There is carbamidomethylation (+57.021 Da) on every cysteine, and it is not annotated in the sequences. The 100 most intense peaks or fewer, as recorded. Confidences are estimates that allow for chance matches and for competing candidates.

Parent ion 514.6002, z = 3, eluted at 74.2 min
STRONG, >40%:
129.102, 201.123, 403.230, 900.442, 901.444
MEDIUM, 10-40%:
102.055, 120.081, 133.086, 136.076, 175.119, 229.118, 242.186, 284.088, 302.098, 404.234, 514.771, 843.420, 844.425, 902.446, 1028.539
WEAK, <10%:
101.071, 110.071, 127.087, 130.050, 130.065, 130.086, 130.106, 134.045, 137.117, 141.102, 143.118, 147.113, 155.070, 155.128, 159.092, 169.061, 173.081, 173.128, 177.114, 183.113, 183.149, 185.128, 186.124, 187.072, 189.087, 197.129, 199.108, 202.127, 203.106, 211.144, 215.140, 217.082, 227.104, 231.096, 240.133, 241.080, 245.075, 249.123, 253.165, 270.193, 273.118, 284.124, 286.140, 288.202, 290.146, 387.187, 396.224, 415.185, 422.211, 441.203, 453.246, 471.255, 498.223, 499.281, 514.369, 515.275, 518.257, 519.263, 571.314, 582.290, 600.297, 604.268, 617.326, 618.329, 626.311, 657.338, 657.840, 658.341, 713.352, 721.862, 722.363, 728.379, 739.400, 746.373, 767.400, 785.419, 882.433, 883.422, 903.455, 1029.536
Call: VEGDLKGPEVDIRD 0.99
Formula: C65H108N18O25; Matched intensity: 59%; Neutral mass: 1540.779 Da
Fragment ions:
mz,ion
900.442,y8
403.230,y3
201.123,a2
901.444,y8 13C
843.420,y7
102.055,E immonium
229.118,b2
302.098,int EGD
844.425,y7 13C
404.234,y3 13C
902.446,y8 13C2
1028.539,y9
284.088,int EGD-H2O
242.186,int LK
518.257,y4
617.326,y5
187.072,int EG
202.127,a2 13C
290.146,y2
270.193,int IR
1029.536,y9 13C
571.314,y10 2+
721.862,y13 2+
227.104,int PE
273.118,y2-NH3
746.373,y6
600.297,y5-NH3
657.338,y12 2+
284.124,int GPE
722.363,y13 2+ 13C
657.840,y12 2+ 13C
422.211,y7 2+
134.045,y1
199.108,int PE-CO
519.263,y4 13C
286.140,b3
186.124,int KG
618.329,y5 13C
658.341,y12 2+ 13C2
713.352,y13-NH3 2+
169.061,int EG-H2O
883.422,y8-NH3
903.455,y8 13C3
882.433,y8-H2O
415.185,int EGDL

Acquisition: Sample species: Homo sapiens. Recorded for this sample: material: breast tumour tissue (FFPE) spiked with super-SILAC mix. MS/MS fragmentation: HCD.